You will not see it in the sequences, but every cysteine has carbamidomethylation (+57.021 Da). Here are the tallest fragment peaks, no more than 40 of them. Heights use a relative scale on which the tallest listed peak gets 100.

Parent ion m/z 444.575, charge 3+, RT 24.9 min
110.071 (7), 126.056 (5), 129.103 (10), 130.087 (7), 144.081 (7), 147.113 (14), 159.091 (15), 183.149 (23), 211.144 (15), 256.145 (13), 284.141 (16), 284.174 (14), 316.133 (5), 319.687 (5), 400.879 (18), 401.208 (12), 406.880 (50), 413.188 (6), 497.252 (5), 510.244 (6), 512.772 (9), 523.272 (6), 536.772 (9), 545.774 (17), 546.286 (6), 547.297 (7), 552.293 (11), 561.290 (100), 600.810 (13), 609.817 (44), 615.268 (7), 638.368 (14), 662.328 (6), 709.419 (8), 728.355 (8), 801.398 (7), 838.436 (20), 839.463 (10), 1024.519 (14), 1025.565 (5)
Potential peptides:
#1 IPPWEAPKEHK [99%]
Modified residues: none | Chemical formula: C63H94N16O16 | Theoretical neutral mass: 1330.7034 Da | Matched intensity: 72% | Bonds covered: 7 of 10 | Protein: Coagulation factor XII (F12, P00748) | Position in protein: 20-30 | Organism: Homo sapiens | Measured neutral mass: 1330.703 Da | Order taken from the database: E5-A6, P7-E9
Fragment ions:
110.071	immonium H
129.103	y1-H2O
130.087	y1-NH3
147.113	y1
159.091	immonium W
183.149	a2
211.144	b2
256.145	int. PW-CO
284.141	int. PW
284.174	y2
319.687	y5²⁺
406.880	y10³⁺
512.772	y8²⁺
552.293	y9-H2O²⁺
561.290	y9²⁺
600.810	y10-H2O²⁺
609.817	y10²⁺
638.368	y5
838.436	y7
1024.519	y8

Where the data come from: Sample: Homo sapiens. Spectra were acquired by HCD fragmentation.